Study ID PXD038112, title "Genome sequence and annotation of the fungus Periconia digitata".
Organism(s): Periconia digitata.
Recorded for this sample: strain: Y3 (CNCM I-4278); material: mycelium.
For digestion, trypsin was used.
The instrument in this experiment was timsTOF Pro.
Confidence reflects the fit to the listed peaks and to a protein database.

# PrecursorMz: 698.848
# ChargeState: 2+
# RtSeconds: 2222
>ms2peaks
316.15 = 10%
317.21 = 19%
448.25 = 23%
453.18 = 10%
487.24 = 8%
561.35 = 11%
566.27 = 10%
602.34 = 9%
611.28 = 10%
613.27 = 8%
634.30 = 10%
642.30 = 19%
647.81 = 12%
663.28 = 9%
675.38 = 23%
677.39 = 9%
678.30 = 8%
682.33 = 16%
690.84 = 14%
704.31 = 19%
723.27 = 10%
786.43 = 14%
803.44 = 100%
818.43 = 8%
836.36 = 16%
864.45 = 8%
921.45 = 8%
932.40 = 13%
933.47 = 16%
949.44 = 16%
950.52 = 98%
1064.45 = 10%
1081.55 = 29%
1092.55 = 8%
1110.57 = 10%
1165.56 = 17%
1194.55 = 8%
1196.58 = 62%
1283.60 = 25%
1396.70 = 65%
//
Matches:
  LSDMFQNLMLGK (secure, 99%)
Modified residues: none | Formula: C61H101N15O18S2 | Matched intensity: 73% | Bond coverage: 9 of 11 | From protein: non-specific serine/threonine protein kinase (PDIGIT_LOCUS6281, A0A9W4XIU8) | Species: Periconia digitata
Marked peaks: 803.44 = y7; 950.52 = y8; 1396.70 = precursor; 1196.58 = y10; 1081.55 = y9; 1283.60 = y11; 448.25 = y4; 675.38 = y6; 704.31 = b6-H2O; 317.21 = y3; 642.30 = y11^2; 836.36 = b7; 933.47 = y8-NH3; 949.44 = b8; 786.43 = y7-NH3; 932.40 = b8-NH3; 561.35 = y5; 316.15 = b3; 921.45 = a8